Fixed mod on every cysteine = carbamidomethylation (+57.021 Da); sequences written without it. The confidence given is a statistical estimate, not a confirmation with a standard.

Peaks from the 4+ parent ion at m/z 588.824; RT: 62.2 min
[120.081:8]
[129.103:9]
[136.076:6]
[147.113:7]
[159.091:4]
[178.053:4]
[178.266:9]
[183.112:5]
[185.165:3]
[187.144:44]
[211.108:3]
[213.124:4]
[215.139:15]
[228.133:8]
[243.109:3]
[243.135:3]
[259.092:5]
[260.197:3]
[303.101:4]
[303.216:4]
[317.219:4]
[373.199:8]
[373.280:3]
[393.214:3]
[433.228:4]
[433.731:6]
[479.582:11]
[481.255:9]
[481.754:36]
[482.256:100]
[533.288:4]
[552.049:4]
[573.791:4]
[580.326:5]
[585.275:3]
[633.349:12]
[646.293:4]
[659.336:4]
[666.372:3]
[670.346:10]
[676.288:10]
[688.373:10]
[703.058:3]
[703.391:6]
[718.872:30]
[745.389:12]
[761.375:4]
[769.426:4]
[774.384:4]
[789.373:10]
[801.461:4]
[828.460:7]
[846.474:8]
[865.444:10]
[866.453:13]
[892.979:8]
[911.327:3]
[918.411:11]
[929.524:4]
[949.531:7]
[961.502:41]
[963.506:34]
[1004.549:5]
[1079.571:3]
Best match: LNQVLEEEQKLVQLGQAEKR
Confidence: 0.90
Modifications: none; Chemical formula: C101H174N30O34; Calculated monoisotopic mass: 2351.2809 Da; Observed mass: 2351.267 Da
Fragment assignments: 303.216 -> y2 +KR | 688.373 -> y6 | 801.461 -> y7 +L | 929.524 -> y8 +Q | 828.460 -> y14²⁺ | 892.979 -> y15²⁺ +E | 949.531 -> y16²⁺ +L | 633.349 -> y16³⁺ | 666.372 -> y17³⁺ +V | 228.133 -> b2 +LN | 211.108 -> b2-NH3 | 703.391 -> b12-H2O²⁺

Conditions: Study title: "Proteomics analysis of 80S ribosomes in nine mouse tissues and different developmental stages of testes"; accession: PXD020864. The sample was prepared from Mus musculus. Sample details: material: kidney; time: adult; extract: 80S ribosome (monosome) proteins. Proteolytic enzyme: trypsin. Instrument and fragmentation method: Orbitrap Fusion Lumos, HCD.